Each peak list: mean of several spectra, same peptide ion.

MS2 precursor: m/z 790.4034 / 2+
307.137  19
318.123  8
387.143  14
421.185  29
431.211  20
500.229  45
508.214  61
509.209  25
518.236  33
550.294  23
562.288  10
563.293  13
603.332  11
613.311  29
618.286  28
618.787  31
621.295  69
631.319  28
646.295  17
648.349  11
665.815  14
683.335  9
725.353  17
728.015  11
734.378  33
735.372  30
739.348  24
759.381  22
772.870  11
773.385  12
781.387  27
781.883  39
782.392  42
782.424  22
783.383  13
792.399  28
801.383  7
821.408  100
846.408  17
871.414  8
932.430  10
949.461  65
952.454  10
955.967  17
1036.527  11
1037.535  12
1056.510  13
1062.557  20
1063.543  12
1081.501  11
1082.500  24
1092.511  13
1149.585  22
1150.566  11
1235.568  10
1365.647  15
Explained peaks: 821.408 is y_7 | 621.295 is y_5 | 949.461 is y_8 | 508.214 is y_4 | 500.229 is b_5-18 | 782.392 is precursor-17(2+) M+1 | 781.883 is precursor-17(2+) | 734.378 is y_6 | 518.236 is b_5 | 735.372 is y_6 M+1 | 421.185 is y_3 | 613.311 is b_6-18 | 631.319 is b_6 | 781.387 is precursor-18(2+) | 509.209 is y_4 M+1 | 759.381 is b_7 | 1149.585 is y_10 | 1062.557 is y_9 | 431.211 is b_4 | 307.137 is y_2 | 725.353 is y_13-17(2+) | 846.408 is b_8 | 1365.647 is y_12 | 603.332 is a_6 | 932.430 is y_8-17 | 683.335 is y_12(2+) | 318.123 is TDT internal
Peptide: ITDTSLQSLLSNC(cam)K
Posterior probability: 0.99
Intensity explained: 66%
Backbone bonds with an ion: 10 of 13

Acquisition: This one is from Zea mays. Frag. method: CID.